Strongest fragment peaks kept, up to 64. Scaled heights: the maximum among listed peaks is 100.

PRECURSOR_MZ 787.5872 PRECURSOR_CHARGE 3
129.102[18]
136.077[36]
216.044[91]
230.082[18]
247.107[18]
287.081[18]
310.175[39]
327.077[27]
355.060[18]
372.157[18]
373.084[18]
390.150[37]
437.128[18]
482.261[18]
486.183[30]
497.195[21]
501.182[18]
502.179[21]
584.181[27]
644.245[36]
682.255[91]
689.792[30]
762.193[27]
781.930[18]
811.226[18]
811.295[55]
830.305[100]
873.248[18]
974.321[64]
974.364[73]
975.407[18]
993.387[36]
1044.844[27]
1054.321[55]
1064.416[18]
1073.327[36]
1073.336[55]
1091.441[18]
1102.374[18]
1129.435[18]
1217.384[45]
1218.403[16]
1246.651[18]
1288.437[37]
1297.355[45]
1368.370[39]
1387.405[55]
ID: ASNKY[Phospho]GEYAY[Phospho]Y[Phospho]EYEY[Phospho]K
Confidence: 0.45
Runners-up: ASNKY[Phospho]GEYAY[Phospho]Y[Phospho]EY[Phospho]EYK - 0.15; ASNKY[Phospho]GEY[Phospho]AY[Phospho]YEYEY[Phospho]K - 0.15; ASNKY[Phospho]GEY[Phospho]AYY[Phospho]EYEY[Phospho]K - 0.05
Same sequence; the site is what is uncertain.
Precursor neutral mass: 2359.740 Da
Annotated peaks, taking the likeliest candidate: b7 at 830.305; Y(ph) immonium at 216.044; y4 at 682.255; y5 at 811.295; y6 at 1054.321; y7 at 1297.355; y8 at 1368.370; y2 at 390.150; Y immonium at 136.077; b5 at 644.245; b8 at 993.387; y13++ at 1044.844; b8++ at 497.195; y1-H2O at 129.102; y3-H2O at 501.182; precursor-NH3+++ at 781.930; b9 at 1064.416

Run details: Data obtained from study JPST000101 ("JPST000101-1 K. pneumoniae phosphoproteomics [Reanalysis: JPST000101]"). The origin of the sample is Klebsiella pneumoniae. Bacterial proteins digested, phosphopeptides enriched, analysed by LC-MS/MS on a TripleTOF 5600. Sample details: extract: phosphopeptide enrichment. Protein digestion was performed with trypsin. These spectra were measured on TripleTOF 5600.